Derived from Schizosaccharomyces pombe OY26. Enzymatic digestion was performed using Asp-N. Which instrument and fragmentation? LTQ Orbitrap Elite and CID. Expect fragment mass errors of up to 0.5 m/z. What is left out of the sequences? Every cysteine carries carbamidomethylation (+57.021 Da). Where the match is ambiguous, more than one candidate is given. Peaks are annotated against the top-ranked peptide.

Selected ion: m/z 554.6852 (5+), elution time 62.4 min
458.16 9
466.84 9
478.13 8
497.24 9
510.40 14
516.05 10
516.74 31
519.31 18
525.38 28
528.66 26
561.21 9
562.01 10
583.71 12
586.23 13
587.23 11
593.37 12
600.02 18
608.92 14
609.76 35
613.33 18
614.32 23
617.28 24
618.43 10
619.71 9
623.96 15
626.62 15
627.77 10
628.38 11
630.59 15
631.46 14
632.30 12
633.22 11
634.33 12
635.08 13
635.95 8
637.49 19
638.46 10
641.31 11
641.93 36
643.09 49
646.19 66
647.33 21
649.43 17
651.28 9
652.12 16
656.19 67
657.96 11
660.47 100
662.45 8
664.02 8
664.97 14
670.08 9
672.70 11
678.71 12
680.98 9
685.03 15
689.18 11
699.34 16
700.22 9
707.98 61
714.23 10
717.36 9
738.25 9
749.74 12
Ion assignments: y6 (660.47); y14++ (707.98); b4 (458.16); b5 (586.23); b6 (717.36); b10++ or b17+++ (643.09)
Assignment: DRGEKMFEQYAAAAKKTPSKTLQGN (almost certain, 99%)
Precursor mass error: -0.7 ppm | Intensity explained: 21% | Protein's organism: Schizosaccharomyces pombe | Stretches of unproven order: D1-E4, F7-A11, A12-S19, K20-N25